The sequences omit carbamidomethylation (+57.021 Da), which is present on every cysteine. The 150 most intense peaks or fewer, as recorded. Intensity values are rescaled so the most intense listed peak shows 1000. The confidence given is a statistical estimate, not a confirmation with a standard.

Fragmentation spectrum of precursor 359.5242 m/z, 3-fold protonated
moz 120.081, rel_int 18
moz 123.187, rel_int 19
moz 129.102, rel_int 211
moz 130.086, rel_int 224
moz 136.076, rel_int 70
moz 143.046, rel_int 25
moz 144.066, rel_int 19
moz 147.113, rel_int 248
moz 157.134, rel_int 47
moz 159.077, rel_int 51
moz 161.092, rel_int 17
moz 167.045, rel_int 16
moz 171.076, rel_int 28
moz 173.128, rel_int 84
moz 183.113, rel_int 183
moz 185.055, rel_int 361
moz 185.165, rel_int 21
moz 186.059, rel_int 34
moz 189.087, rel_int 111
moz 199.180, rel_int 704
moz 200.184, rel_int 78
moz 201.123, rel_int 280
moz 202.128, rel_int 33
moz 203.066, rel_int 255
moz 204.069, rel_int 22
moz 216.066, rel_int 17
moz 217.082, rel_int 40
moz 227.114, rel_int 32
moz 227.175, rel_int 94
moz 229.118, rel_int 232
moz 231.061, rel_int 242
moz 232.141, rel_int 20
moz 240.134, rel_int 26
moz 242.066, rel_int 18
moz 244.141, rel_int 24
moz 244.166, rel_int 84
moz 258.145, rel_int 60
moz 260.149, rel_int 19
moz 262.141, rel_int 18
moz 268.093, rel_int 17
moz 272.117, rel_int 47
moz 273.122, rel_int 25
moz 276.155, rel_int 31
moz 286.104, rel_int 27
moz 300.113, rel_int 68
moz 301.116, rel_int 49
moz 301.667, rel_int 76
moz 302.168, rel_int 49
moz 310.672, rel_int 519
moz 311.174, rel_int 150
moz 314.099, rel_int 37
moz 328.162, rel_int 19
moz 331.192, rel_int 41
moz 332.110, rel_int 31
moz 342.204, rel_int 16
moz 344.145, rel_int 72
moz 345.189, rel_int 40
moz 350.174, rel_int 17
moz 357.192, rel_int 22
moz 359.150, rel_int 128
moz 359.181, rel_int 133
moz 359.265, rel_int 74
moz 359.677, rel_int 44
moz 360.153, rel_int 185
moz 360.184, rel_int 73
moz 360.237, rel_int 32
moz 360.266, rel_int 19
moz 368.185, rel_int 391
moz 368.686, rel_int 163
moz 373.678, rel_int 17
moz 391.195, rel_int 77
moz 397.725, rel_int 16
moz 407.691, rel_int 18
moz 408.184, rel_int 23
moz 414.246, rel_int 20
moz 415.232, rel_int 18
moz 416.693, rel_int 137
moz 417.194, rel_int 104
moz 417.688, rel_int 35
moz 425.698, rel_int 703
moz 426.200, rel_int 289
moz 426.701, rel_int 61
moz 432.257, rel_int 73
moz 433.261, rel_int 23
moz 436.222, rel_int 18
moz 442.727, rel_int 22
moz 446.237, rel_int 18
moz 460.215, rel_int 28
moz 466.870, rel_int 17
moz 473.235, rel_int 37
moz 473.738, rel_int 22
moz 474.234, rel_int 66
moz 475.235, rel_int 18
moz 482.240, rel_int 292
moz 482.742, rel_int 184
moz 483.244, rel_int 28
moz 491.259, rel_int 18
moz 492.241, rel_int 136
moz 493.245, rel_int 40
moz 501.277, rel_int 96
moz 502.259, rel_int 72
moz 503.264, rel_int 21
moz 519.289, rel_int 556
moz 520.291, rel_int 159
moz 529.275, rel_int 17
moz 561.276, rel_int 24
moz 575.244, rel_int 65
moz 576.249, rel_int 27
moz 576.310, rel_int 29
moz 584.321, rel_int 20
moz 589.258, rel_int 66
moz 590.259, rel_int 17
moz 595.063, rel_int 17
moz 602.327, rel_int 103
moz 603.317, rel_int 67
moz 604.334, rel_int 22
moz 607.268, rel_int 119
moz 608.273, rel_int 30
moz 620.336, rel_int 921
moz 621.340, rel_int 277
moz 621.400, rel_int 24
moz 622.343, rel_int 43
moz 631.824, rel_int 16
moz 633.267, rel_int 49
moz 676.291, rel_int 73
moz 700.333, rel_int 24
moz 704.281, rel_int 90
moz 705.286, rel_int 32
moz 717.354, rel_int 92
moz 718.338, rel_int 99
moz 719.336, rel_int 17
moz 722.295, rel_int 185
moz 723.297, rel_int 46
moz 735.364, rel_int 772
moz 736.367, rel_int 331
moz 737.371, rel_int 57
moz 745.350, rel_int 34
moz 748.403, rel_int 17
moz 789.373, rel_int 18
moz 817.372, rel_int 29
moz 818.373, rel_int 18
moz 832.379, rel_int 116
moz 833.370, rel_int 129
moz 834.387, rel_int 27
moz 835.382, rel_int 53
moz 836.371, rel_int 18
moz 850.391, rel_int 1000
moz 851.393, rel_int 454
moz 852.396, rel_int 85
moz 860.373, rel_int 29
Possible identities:
1. LLDDTSREK (very strong, 99%)
Theoretical neutral mass: 1075.5510 Da
Intensity explained: 75%
Bond coverage: 8 of 8
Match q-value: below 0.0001
Assigned peaks: 129.102 y1-H2O+, 130.086 y1-NH3+, 147.113 y1+, 161.092 internal TS-CO, 171.076 internal TS-H2O, 189.087 internal TS, 199.180 a2+, 200.184 a2+ 13C, 201.123 internal LD-CO, 202.128 internal LD-CO 13C, 203.066 internal DD-CO, 204.069 internal DD-CO 13C, 217.082 internal DT, 227.175 b2+, 229.118 internal LD, 231.061 internal DD, 244.141 internal SR, 258.145 y2-H2O+, 260.149 y4++, 276.155 y2+, 301.667 y5-H2O++, 302.168 y5-H2O++ 13C, 310.672 y5++, 311.174 y5++ 13C, 314.099 internal DDT-H2O, 332.110 internal DDT, 342.204 b3+, 344.145 internal LDD, 345.189 internal TSR, 368.185 y6++, 368.686 y6++ 13C, 414.246 y3-H2O+, 415.232 y3-NH3+, 416.693 y7-H2O++, 417.194 y7-H2O++ 13C, 425.698 y7++, 426.200 y7++ 13C, 426.701 y7++ 13C2, 432.257 y3+, 433.261 y3+ 13C, 460.215 internal DTSR, 473.235 y8-H2O++, 473.738 y8-H2O++ 13C, 474.234 internal TSRE, 475.235 internal TSRE 13C, 482.240 y8++, 482.742 y8++ 13C, 483.244 y8++ 13C2, 501.277 y4-H2O+, 502.259 y4-NH3+, 503.264 y4-NH3+ 13C, 519.289 y4+, 520.291 y4+ 13C, 602.327 y5-H2O+, 620.336 y5+, 621.340 y5+ 13C, 622.343 y5+ 13C2, 717.354 y6-H2O+, 718.338 y6-NH3+, 719.336 y6-NH3+ 13C, 735.364 y6+, 736.367 y6+ 13C, 737.371 y6+ 13C2, 832.379 y7-H2O+, 833.370 y7-NH3+, 850.391 y7+, 851.393 y7+ 13C, 852.396 y7+ 13C2

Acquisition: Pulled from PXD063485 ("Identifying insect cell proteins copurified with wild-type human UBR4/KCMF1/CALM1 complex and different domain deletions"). Organism: Trichoplusia ni. Digestion protease: trypsin. Instrument and fragmentation method: Orbitrap Exploris 480, HCD.